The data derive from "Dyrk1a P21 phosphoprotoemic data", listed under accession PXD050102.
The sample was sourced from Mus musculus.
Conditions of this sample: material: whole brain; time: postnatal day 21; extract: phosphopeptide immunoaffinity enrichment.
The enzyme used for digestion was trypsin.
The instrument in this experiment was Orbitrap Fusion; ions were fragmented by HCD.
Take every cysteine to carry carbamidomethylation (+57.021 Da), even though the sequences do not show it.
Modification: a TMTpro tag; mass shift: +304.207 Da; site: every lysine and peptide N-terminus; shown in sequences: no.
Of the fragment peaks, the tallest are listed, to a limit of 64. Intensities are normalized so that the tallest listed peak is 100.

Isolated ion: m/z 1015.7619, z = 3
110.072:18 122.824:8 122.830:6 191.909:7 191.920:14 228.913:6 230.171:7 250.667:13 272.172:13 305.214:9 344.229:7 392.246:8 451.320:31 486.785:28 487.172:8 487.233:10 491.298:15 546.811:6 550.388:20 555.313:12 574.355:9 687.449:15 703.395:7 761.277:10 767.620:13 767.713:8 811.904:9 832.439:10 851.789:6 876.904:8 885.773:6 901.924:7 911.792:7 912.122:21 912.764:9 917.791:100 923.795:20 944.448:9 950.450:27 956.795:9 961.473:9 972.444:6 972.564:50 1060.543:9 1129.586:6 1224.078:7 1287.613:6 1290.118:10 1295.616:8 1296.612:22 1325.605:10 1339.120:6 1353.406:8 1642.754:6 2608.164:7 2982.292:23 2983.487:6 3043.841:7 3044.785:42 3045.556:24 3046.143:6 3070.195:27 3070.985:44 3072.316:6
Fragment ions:
- y1, 451.32
- y2, 550.39
- y3, 687.45
- y3^2, 344.23
- y6, 972.56
- y6^2, 486.79
- y7^2, 555.31
- b1, 392.25
- y12-H3PO4^2, 811.90
- b3-H3PO4, 574.36
- b4-H3PO4, 703.40
- b5-H3PO4, 832.44
- b7-H3PO4, 1060.54
- imm H, 110.07
- cleaved tag, 305.21
Best match: SLS[+79.9663]EEVES[+79.9663]S[+79.9663]EGEEHPGMHVK
Certainty: 0.95
Molecular formula: C106[13C]14H194N27[15N]4O52P3S | Share of listed intensity explained: 26% | Bond coverage: 6 of 19 | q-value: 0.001 | Protein: A kinase anchor protein 11 (Akap11, E9Q777) | Location: 1161-1180 | Measured neutral mass: 3044.264 Da